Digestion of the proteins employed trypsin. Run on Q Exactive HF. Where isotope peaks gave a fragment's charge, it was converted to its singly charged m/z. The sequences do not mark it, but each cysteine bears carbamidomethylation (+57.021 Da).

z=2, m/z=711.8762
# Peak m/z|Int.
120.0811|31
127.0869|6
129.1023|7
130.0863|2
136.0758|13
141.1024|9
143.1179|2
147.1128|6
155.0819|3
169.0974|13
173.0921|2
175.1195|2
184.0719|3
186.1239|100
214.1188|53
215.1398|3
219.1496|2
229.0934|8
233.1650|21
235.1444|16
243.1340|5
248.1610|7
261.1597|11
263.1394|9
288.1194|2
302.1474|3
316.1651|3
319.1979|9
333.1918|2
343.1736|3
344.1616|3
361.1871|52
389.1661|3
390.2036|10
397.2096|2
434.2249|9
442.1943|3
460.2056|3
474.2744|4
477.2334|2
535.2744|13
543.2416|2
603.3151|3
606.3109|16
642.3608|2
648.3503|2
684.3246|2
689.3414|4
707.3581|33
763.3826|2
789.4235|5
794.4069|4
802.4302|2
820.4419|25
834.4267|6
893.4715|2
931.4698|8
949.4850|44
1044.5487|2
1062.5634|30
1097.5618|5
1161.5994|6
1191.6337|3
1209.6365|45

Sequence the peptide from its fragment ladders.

Charge 2+ and m/z 711.8762 put the neutral mass of the precursor at 1421.738 Da.

The y ladder begins at 19.018 (water plus a proton) and is read from the C-terminus:
y1 147.1128: +128.0950 = K
y2 248.1610: +101.0482 = T
y3 319.1979: +71.0369 = A
y4 434.2249: +115.0270 = D
y5 535.2744: +101.0495 = T
y6 606.3109: +71.0365 = A
y7 707.3581: +101.0472 = T
y8 820.4419: +113.0838 = L/I
y9 949.4850: +129.0431 = E
y10 1062.5634: +113.0784 = L/I
y11 1209.6365: +147.0731 = F
Final y -> MH+: 213.11 = possibly G + R, or N + V

With a proton (1.007) as the starting point, the b ladder from the N-terminus reads:
b2 214.1188: +213.1115 = possibly G + R, or N + V
b3 361.1871: +147.0683 = F
b4 474.2744: +113.0873 = L/I
b5 603.3151: +129.0407 = E

Reading, N- to C-terminus: <213.1115>FLELTATDATK (unresolved stretches are given as masses). Mass does not tell L from I, so L stands for either.

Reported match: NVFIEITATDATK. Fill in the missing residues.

213.1115: NV, 213.111 by calculation
Total: 1421.740 Da calculated, 1421.738 Da from the precursor.

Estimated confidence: high, 99%
Peak annotations: 147.1128 is y1, 248.1610 is y2, 319.1979 is y3, 434.2249 is y4, 535.2744 is y5, 606.3109 is y6, 707.3581 is y7, 820.4419 is y8, 949.4850 is y9, 1062.5634 is y10, 1209.6365 is y11, 214.1188 is b2, 361.1871 is b3, 474.2744 is b4, 603.3151 is b5, 129.1023 is y1-H2O, 130.0863 is y1-NH3, 689.3414 is y7-H2O, 802.4302 is y8-H2O, 931.4698 is y9-H2O, 1044.5487 is y10-H2O, 1191.6337 is y11-H2O, 343.1736 is b3-H2O, 344.1616 is b3-NH3, 186.1239 is a2, 333.1918 is a3, 155.0819 is internal TA-H2O, 173.0921 is internal TA, 215.1398 is internal IT, 233.1650 is internal FI-CO, 243.1340 is internal IE, 261.1597 is internal FI, 288.1194 is internal ATD, 389.1661 is internal TATD, 390.2036 is internal FIE, 120.0811 is imm(F)